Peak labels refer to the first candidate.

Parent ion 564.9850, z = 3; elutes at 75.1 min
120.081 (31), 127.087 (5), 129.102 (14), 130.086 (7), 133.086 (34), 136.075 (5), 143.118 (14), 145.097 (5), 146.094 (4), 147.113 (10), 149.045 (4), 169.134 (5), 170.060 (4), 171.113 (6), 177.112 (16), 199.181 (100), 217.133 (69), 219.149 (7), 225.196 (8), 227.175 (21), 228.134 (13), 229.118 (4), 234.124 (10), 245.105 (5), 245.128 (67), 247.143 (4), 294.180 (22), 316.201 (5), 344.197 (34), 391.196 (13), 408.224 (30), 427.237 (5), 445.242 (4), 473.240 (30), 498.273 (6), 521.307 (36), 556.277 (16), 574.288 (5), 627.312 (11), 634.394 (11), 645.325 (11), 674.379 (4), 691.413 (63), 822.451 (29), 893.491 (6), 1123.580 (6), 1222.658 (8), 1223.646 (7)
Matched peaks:
147.113,y1
294.180,y2
408.224,y3
521.307,y4
634.394,y5
691.413,y6
822.451,y7
893.491,y8
1123.580,y10
1222.658,y11
227.175,b2
129.102,y1-H2O
130.086,y1-NH3
391.196,y3-NH3
199.181,a2
143.118,int GL-CO
171.113,int GL
217.133,int PF-CO
219.149,int FV-CO
228.134,int LN
229.118,int VE
245.128,int PF
247.143,int FV
344.197,int PFV
473.240,int PFVE
574.288,int PFVET
645.325,int PFVETA
120.081,immonium F
Peptide call: LIPFVETAMGLLNFK (very strong)
PTMs: none
Theoretical neutral mass: 1691.9321 Da
Error: +0.7 ppm
Matched intensity: 80%
Bond coverage: 11 of 14
Protein: Citramalyl-CoA lyase, mitochondrial (Clybl, Q8R4N0)
Residues: 164-178
Protein's organism: Mus musculus
Specificity: one end was not made by the enzyme

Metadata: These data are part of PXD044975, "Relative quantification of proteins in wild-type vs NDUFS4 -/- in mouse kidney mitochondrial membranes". The sample derives from Mus musculus. The study examines how loss of complex I subunit NDUFS4, in a mouse model of Leigh syndrome, affects complex I structure, assembly and function. This dataset gives label-free relative quantification of proteins in kidney mitochondrial membranes from wild-type and ndufs4 knockout littermates, with repeated injections of one sample per genotype. The sample: material: kidney mitochondrial membranes; genotype: wild type; health: healthy; time: age 4-5 weeks. Proteins were digested with trypsin. MS instrument: Q Exactive HF | fragmentation: HCD.